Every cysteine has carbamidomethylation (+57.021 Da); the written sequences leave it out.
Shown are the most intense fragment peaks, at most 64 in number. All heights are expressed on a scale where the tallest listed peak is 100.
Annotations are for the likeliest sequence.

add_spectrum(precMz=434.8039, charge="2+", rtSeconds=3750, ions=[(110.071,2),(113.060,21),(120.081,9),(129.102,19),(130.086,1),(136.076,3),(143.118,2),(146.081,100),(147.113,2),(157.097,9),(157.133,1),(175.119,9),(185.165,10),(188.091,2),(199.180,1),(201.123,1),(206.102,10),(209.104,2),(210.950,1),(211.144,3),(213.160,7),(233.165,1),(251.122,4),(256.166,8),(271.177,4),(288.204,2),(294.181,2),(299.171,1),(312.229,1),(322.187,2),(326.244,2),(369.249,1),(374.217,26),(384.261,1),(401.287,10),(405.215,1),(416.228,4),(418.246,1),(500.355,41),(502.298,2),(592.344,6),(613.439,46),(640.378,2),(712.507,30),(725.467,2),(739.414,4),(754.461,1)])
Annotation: 129.10 a2; 157.10 b2; 175.12 y1; 185.17 int VI-CO; 213.16 int VI; 256.17 b3; 271.18 y2-NH3; 288.20 y2; 312.23 int VVI; 326.24 int IVI; 369.25 b4; 384.26 y3-NH3; 401.29 y3; 500.36 y4; 613.44 y5; 712.51 y6
Peptide candidates:
#1 GVVIVIIR (near certain, 99%)
PTMs: none
Monoisotopic mass: 867.5906 Da
Backbone bonds with an ion: 6 of 7

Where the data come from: Proteins were proteolysed with trypsin. The instrument in this experiment was Orbitrap Exploris 480.